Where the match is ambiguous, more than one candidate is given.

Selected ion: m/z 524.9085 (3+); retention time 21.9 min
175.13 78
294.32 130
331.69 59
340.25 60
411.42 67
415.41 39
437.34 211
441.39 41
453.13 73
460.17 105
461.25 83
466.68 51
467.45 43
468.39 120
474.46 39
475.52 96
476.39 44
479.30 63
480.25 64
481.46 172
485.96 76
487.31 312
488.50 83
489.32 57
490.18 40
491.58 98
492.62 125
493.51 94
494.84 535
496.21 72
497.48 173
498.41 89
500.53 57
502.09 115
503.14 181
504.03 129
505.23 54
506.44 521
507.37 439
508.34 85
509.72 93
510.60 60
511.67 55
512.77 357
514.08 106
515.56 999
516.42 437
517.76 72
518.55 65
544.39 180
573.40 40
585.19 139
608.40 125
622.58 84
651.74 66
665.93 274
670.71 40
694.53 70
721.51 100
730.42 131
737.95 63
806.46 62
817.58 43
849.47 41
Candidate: [Acetyl]-AEDQVDGPGM[Oxidation]SRPR
P(correct): 99%
Also possible: nothing close
Molecular formula: C62H101N21O25S
Calculated monoisotopic mass: 1571.6998 Da
Precursor mass error: +2.4 ppm
Matched intensity: 41%
Bonds covered: 9 of 13
Protein: Calcium-transporting ATPase (A0A8W8LZZ6)
Residues: 2-15
Precursor neutral mass: 1571.704 Da
Order not shown by the fragments: G7-M10, R12-P13
Peak labels: y1 = 175.13; y8++ = 437.34; y13+++ = 487.31; y9++ = 494.84; y4 = 515.56; y4 13C = 516.42; y10++ = 544.39; b11++ = 573.40; b5 = 585.19; y11++ = 608.40; y12++ = 665.93; y13-H2O++ = 721.51; y13++ = 730.42

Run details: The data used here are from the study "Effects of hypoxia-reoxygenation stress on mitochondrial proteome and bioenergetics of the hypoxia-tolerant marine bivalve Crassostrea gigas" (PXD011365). Derived from Magallana gigas. Sample conditions: material: gill mitochondria. Digestion protease: trypsin. Ion dissociation was performed by CID. The fragment scans are low resolution (about ±0.5 m/z).